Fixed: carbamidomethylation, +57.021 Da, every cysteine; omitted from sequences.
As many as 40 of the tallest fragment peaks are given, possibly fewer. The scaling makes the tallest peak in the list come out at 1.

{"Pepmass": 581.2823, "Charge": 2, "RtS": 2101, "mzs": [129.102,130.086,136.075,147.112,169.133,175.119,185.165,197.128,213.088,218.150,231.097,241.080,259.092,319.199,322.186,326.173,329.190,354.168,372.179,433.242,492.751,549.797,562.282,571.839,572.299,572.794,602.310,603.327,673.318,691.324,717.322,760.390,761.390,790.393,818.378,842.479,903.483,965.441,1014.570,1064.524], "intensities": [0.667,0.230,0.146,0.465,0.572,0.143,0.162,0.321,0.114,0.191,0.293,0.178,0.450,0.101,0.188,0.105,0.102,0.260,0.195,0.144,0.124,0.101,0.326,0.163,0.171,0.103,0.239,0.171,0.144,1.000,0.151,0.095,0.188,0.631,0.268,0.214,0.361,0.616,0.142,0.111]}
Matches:
1. EELVEESQAK - 0.99
Mods: none
Formula: C48H80N12O21
Theoretical neutral mass: 1160.5561 Da
Precursor mass error: -5.2 ppm
Intensity explained: 54%
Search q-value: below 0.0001
Source protein: Pseudouridine-5'-phosphatase (Pudp, G3HJM4)
Position in protein: 73-82
Protein's organism: Cricetulus griseus
Neutral mass: 1160.550 Da
Residues the ladder does not order: S7-Q8
Labelled peaks: 691.32 y6+ | 129.10 y1-H2O+ | 790.39 y7+ | 147.11 y1+ | 259.09 b2+ | 903.48 y8+ | 562.28 y5+ | 231.10 a2+ | 354.17 b3-H2O+ | 130.09 y1-NH3+ | 372.18 b3+ | 218.15 y2+ | 241.08 b2-H2O+ | 673.32 y6-H2O+ | 433.24 y4+

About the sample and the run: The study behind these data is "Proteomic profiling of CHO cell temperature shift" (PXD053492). The sample originates from Cricetulus griseus. Conditions of this sample: strain: CHO-K1 (monoclonal antibody producing); material: cells; medium: SFM-II; treatment: 37 °C (no shift). Protease: trypsin. Fragmentation: HCD; instrument: Orbitrap Eclipse.